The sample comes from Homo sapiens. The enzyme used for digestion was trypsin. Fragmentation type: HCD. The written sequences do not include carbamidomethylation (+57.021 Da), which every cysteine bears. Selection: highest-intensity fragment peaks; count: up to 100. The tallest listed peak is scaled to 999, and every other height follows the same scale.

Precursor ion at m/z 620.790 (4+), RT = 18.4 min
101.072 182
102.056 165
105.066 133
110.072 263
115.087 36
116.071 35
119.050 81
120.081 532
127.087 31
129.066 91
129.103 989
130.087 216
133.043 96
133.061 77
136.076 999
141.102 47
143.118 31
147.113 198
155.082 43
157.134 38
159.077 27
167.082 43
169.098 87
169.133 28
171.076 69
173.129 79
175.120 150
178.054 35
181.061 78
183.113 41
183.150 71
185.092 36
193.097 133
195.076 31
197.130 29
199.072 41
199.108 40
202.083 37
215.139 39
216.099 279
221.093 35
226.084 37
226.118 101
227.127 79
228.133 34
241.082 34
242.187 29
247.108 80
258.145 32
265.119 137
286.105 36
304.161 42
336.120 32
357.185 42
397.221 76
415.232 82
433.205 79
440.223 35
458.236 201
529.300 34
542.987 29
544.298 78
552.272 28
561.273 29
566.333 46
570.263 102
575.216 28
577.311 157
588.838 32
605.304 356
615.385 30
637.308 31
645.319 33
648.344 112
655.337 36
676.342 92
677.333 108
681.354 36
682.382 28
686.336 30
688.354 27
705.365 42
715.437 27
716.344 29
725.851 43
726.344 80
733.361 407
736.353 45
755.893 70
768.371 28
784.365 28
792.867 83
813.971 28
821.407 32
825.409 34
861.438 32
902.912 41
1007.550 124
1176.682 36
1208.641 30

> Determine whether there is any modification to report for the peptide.
Yes, this peptide carries deamidation on N17.

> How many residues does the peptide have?
22 amino acid residues.

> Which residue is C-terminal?
Lysine (K)

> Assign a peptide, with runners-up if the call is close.
RAETFAGYDCTNSPTKN(+0.98)GSFKK (0.99)

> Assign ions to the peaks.
immonium E	102.056
immonium F	120.081
y1-18	129.103
y1-17	130.087
immonium C(cam)	133.043
immonium Y	136.076
y1	147.113
GYD internal	336.120
b3	357.185
b4-18	440.223
b4	458.236
y5	566.333
a5	577.311
b5	605.304
a6	648.344
y12^2+	655.337
b6	676.342
y6	681.354
a7	705.365
b7-17	716.344
y13-18^2+	726.344
b7	733.361
y14-17^2+	784.365
y14^2+	792.867
y16^2+	902.912
y9	1007.550
y11	1208.641

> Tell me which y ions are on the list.
y1, y5, y6, y9, y11, y12, y14 and y16.

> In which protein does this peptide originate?
Rho guanine nucleotide exchange factor 18 (ARHGEF18, Q6ZSZ5), residues 909 to 930.